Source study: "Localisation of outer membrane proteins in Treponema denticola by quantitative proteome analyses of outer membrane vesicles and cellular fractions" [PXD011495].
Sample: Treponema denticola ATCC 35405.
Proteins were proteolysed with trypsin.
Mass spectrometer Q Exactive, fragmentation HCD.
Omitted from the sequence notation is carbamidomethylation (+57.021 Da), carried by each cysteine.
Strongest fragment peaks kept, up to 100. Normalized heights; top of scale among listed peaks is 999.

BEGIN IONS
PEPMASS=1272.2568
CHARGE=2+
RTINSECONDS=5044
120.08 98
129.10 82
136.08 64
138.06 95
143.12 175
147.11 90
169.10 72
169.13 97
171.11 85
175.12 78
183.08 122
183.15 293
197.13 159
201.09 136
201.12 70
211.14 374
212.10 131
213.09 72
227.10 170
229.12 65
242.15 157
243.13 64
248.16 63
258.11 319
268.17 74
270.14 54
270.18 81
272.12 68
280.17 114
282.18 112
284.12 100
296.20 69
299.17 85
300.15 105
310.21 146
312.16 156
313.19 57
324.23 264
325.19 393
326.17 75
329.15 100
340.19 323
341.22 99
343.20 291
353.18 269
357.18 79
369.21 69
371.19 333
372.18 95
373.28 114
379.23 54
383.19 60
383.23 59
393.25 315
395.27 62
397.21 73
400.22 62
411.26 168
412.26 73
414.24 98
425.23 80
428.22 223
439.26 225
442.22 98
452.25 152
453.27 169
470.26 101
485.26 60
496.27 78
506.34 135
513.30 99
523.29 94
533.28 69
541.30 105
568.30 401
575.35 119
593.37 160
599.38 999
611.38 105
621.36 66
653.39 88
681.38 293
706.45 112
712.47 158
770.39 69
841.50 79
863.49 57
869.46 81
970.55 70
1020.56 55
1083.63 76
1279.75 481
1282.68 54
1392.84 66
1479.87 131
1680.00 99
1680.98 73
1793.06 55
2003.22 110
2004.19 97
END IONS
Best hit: EAGIVAPIISLSLPVLEEIPELLK, probability 0.99
Modified residues: none
Formula: C119H203N25O35
Error: +4.6 ppm
Share of listed intensity explained: 54%
Bond coverage: 17 of 23
From protein: Alanine racemase (alr, Q73NQ7)
Protein's organism: Treponema denticola
Neutral mass: 2542.499 Da
Residues the ladder does not order: E1-A2, P7-I8, S10-L11, P14-V15, P20-E21
Assigned peaks: y1 147.11; y3 373.28; y5 599.38; y6 712.47; y7 841.50; y8 970.55; y9 1083.63; y11 1279.75; y12 1392.84; y13 1479.87; y15 1680.00; y16 1793.06; y18 2003.22; b2 201.09; b3 258.11; b4 371.19; b5 470.26; b6 541.30; y1-H2O 129.10; b2-H2O 183.08; b4-H2O 353.18; b5-H2O 452.25; b6-H2O 523.29; a4 343.20; a6 513.30; internal AGI 242.15; internal VAP 268.17; internal GIV 270.18; internal API 282.18; internal LPV 310.21; internal PII 324.23; internal EIP 340.19; internal AGIV 341.22; internal LEE 372.18; internal APII 395.27; internal PIIS 411.26; internal PVLE 439.26; internal IPEL 453.27; internal LEEI 485.26; internal PVLEE 568.30; internal PIISLS 611.38; internal PVLEEI 681.38